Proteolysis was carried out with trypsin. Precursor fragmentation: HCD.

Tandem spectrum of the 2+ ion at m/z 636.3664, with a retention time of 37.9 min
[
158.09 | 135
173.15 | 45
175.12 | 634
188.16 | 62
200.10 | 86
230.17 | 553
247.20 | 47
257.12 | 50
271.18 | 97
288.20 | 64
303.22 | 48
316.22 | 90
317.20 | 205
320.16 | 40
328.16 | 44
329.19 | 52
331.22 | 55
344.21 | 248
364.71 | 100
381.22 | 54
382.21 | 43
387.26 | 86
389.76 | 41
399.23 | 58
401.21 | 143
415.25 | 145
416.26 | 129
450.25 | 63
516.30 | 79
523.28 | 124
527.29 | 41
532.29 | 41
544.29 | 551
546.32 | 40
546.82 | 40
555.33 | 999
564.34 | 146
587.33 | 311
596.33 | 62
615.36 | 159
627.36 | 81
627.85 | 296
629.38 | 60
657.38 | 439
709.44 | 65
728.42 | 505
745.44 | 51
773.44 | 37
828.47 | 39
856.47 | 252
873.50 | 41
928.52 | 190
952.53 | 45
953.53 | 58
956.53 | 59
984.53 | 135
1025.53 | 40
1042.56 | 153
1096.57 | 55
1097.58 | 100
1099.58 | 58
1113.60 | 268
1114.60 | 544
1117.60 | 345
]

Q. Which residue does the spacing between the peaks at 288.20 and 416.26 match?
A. The distance between the peaks is 128.06, which fits the residue mass of glutamine (Q), 128.06.

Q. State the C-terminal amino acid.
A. Arginine, symbol R.

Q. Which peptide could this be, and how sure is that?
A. [TMT6plex]-NAEIAQQLR - 99%

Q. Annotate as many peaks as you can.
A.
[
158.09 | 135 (y1-NH3)
173.15 | 45 (?)
175.12 | 634 (y1)
188.16 | 62 (?)
200.10 | 86 (int. AQ)
230.17 | 553 (whole tag)
247.20 | 47 (?)
257.12 | 50 (int. QQ)
271.18 | 97 (y2-NH3)
288.20 | 64 (y2)
303.22 | 48 (?)
316.22 | 90 (a1)
317.20 | 205 (?)
320.16 | 40 (?)
328.16 | 44 (int. AQQ)
329.19 | 52 (?)
331.22 | 55 (?)
344.21 | 248 (b1)
364.71 | 100 (?)
381.22 | 54 (?)
382.21 | 43 (?)
387.26 | 86 (a2)
389.76 | 41 (?)
399.23 | 58 (y3-NH3)
401.21 | 143 (?)
415.25 | 145 (b2)
416.26 | 129 (y3)
450.25 | 63 (?)
516.30 | 79 (a3)
523.28 | 124 (?)
527.29 | 41 (?)
532.29 | 41 (?)
544.29 | 551 (b3)
546.32 | 40 (?)
546.82 | 40 (?)
555.33 | 999 (?)
564.34 | 146 (?)
587.33 | 311 (?)
596.33 | 62 (?)
615.36 | 159 (y5)
627.36 | 81 (prec-H2O^2)
627.85 | 296 (prec-NH3^2)
629.38 | 60 (a4)
657.38 | 439 (b4)
709.44 | 65 (?)
728.42 | 505 (b5)
745.44 | 51 (?)
773.44 | 37 (?)
828.47 | 39 (a6)
856.47 | 252 (b6)
873.50 | 41 (?)
928.52 | 190 (y8)
952.53 | 45 (?)
953.53 | 58 (?)
956.53 | 59 (a7)
984.53 | 135 (b7)
1025.53 | 40 (?)
1042.56 | 153 (?)
1096.57 | 55 (?)
1097.58 | 100 (?)
1099.58 | 58 (?)
1113.60 | 268 (?)
1114.60 | 544 (?)
1117.60 | 345 (?)
]

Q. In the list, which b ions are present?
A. b1, b2, b3, b4, b5, b6 and b7.

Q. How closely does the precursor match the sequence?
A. A theoretical m/z of 636.3671 puts the error at -1.1 ppm.

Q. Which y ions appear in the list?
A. y1, y2, y3, y5 and y8.

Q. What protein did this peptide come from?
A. Mitochondrial inner membrane protein OXA1L (Oxa1l, Q8BGA9, Mus musculus), residues 366 to 374.